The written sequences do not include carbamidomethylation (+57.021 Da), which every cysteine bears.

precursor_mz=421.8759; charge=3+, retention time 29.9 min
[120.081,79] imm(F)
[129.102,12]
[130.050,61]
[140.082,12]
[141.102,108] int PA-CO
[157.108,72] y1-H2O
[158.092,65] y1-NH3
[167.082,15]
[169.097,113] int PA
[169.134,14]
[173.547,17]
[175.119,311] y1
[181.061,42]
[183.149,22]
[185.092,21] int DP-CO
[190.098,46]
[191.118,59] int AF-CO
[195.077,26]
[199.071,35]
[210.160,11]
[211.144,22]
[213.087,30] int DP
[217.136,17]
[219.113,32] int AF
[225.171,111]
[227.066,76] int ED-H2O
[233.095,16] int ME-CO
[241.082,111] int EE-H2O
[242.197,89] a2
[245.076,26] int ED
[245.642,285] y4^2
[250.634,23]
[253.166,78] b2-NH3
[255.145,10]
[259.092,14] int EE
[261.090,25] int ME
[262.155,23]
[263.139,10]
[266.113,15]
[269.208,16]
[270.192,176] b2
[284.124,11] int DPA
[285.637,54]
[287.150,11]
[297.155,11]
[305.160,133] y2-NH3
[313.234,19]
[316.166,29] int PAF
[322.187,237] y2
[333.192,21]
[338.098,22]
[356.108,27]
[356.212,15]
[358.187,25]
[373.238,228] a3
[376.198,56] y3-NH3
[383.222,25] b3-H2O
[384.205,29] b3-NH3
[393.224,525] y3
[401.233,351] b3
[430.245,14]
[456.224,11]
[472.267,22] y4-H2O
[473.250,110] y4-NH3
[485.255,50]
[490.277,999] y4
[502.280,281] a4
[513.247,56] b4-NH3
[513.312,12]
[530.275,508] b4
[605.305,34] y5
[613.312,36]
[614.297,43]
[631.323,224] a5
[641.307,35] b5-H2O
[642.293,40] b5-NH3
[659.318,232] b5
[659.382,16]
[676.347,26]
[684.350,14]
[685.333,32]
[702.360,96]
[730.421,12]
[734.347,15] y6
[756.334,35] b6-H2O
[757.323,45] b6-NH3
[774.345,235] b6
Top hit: RLMEEDPAFR
Estimated confidence: 99%
Molecular formula: C54H86N16O17S
Monoisotopic mass: 1262.6078 Da
Bond coverage: 8 of 9
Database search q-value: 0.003
Protein match: Kinesin-like protein KIF1C (KIF1C, O43896)
Taxon: Homo sapiens
Residues whose order the peaks leave open: R1-L2

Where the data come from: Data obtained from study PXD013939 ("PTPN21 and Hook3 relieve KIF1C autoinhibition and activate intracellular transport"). The origin of the sample is Homo sapiens. Recorded for this sample: material: purified recombinant KIF1C-GFP; treatment: none (KIF1C alone); salt: 150 mM NaCl. The peptides come from proteins digested with trypsin. Acquired on Orbitrap Fusion.